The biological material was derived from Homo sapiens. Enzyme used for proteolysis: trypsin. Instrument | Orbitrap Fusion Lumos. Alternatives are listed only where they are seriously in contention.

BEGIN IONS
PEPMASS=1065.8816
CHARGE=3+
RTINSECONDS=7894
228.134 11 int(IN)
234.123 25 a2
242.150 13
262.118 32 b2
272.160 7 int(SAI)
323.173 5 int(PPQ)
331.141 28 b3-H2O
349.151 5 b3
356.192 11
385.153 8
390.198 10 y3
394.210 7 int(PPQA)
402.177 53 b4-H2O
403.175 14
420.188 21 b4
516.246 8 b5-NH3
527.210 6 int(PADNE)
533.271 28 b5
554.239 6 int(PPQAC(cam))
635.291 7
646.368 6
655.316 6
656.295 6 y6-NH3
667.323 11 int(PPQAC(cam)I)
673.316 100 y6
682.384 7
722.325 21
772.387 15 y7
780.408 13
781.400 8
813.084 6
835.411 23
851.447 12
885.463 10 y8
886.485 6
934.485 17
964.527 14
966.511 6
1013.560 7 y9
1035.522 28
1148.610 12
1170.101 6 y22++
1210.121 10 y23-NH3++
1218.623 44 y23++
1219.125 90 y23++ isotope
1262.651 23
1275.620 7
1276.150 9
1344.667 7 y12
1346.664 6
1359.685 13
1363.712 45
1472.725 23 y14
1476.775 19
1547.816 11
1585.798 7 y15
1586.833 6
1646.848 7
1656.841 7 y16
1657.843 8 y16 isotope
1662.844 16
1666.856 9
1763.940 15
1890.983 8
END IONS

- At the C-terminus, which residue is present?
  It is lysine (K).

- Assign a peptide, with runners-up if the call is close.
  * NFSAIINPPQAC(cam)ILAIGASEDKLVPADNEK (very strong)
Probably mixed in: LQNLDALTNLTVLSMQSNR (2+, m/z 1066.06): 242.150 b2; 356.192 b3; 635.291 y5; 722.325 y6; 835.411 y7; 1035.522 y9; 1148.610 y10; 1262.651 y11; 1476.775 y13; 1547.816 y14; 1662.844 y15